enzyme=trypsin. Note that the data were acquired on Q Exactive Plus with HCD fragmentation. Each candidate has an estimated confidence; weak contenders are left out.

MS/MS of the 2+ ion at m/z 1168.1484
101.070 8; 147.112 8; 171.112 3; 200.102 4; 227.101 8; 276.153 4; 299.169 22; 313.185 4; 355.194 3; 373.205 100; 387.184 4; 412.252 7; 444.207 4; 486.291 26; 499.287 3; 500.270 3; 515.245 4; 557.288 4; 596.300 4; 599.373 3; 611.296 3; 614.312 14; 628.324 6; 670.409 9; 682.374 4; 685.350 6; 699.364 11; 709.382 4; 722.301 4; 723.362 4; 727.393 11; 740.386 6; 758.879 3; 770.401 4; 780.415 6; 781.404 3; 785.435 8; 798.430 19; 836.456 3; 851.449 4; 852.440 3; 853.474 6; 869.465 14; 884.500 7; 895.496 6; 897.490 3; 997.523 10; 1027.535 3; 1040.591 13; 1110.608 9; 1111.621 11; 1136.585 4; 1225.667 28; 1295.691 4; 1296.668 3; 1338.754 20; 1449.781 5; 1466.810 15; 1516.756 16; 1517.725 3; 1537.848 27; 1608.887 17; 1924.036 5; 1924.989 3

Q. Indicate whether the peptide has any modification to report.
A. Modifications to report: none.

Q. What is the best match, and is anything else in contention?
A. VAQLSDLAAQINAGVVDAIIPEK
Confidence: 99%

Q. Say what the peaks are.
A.
m/z 101.070: immonium Q
m/z 147.112: y(1)
m/z 171.112: b(2)
m/z 200.102: int(AQ)
m/z 227.101: int(PE)
m/z 276.153: y(2)
m/z 299.169: b(3)
m/z 313.185: int(AQL)
m/z 355.194: y(3)-H2O
m/z 373.205: y(3)
m/z 387.184: int(SDLA)
m/z 412.252: b(4)
m/z 444.207: int(QLSD)
m/z 486.291: y(4)
m/z 499.287: b(5)
m/z 596.300: b(6)-H2O
m/z 599.373: y(5)
m/z 614.312: b(6)
m/z 670.409: y(6)
m/z 709.382: b(7)-H2O
m/z 727.393: b(7)
m/z 780.415: b(8)-H2O
m/z 781.404: b(8)-NH3
m/z 785.435: y(7)
m/z 798.430: b(8)
m/z 851.449: b(9)-H2O
m/z 852.440: b(9)-NH3
m/z 869.465: b(9)
m/z 884.500: y(8)
m/z 997.523: b(10)
m/z 1040.591: y(10)
m/z 1110.608: b(11)
m/z 1111.621: y(11)
m/z 1225.667: y(12)
m/z 1295.691: b(13)
m/z 1338.754: y(13)
m/z 1449.781: y(14)-NH3
m/z 1466.810: y(14)
m/z 1537.848: y(15)
m/z 1608.887: y(16)
m/z 1924.036: y(19)